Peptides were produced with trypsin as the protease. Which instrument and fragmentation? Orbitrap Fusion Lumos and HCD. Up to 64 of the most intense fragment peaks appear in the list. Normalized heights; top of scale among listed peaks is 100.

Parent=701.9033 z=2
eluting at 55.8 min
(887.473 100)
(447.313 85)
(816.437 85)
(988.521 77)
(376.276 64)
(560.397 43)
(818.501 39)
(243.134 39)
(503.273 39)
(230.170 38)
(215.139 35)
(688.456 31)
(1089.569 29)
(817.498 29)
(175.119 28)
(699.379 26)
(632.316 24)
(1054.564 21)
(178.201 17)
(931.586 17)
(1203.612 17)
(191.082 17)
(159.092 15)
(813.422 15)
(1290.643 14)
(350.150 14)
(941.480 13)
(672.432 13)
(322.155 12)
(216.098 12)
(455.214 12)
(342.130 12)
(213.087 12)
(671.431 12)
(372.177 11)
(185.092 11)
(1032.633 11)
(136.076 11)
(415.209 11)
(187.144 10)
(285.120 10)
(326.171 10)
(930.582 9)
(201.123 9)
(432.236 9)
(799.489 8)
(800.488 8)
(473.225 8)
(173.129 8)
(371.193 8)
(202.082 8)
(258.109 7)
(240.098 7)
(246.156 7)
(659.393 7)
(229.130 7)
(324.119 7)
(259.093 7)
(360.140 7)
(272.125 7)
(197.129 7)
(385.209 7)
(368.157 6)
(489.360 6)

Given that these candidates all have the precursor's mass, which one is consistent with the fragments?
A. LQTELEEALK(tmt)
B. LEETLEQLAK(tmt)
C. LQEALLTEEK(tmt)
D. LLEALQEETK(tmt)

Final answer: B, LEETLEQLAK(tmt).

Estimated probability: 95%
Peak labels:
* 215.139 = a2
* 230.170 = whole tag
* 243.134 = b2
* 342.130 = internal EET-H2O
* 360.140 = internal EET
* 371.193 = internal LEQ
* 372.177 = b3
* 376.276 = y1
* 447.313 = y2
* 455.214 = b4-H2O
* 473.225 = b4
* 560.397 = y3
* 671.431 = y4-NH3
* 688.456 = y4
* 799.489 = y5-H2O
* 800.488 = y5-H2O 13C
* 817.498 = y5
* 930.582 = y6